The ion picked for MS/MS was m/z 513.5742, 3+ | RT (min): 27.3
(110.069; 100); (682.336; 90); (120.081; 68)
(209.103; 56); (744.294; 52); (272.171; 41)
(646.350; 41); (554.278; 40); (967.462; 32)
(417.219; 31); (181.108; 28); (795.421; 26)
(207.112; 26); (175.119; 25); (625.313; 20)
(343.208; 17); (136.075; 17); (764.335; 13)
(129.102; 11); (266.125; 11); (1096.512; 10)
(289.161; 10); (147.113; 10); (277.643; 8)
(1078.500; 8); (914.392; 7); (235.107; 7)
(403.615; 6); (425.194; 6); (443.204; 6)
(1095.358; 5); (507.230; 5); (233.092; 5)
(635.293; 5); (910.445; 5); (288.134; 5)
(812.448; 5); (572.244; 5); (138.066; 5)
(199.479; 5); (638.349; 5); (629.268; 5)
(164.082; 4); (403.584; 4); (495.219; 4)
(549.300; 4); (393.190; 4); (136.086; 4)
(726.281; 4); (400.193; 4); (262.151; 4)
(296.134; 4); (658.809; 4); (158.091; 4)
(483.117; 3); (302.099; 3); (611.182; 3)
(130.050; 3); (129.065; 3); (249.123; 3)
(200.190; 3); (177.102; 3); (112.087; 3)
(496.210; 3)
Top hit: HASFEGDLGAHQNR
Confidence: 99%
Chemical formula: C64H95N23O22; Monoisotopic mass: 1537.7022 Da; Bonds covered: 12 of 13; Protein match: Putative alpha-actinin (A0A3Q0KE94); Residues: 442-455; Protein's organism: Schistosoma mansoni; Neutral mass: 1537.701 Da
Interpreted peaks: 110.069 = immonium H | 112.087 = immonium R-NH3 | 120.081 = immonium F | 129.065 = internal-GA | 158.091 = y1-NH3 | 175.119 = y1 | 181.108 = a2 | 207.112 = internal-SF-CO | 209.103 = b2 | 235.107 = internal-SF | 266.125 = internal-HQ | 277.643 = y4++ | 289.161 = y2 | 296.134 = b3 | 302.099 = internal-EGD | 400.193 = y3-NH3 | 417.219 = y3 | 425.194 = b4-H2O | 443.204 = b4 | 554.278 = y4 | 572.244 = b5 | 625.313 = y5 | 629.268 = b6 | 682.336 = y6 | 726.281 = b7-H2O | 744.294 = b7 | 795.421 = y7 | 910.445 = y8 | 914.392 = b9 | 967.462 = y9 | 1078.500 = y10-H2O | 1096.512 = y10

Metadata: The sample was taken from Schistosoma mansoni. Sample conditions: material: esophageal fragment of adult worm; time: adult, 45 days after mouse infection. Protease: trypsin. Data were collected on Q Exactive HF.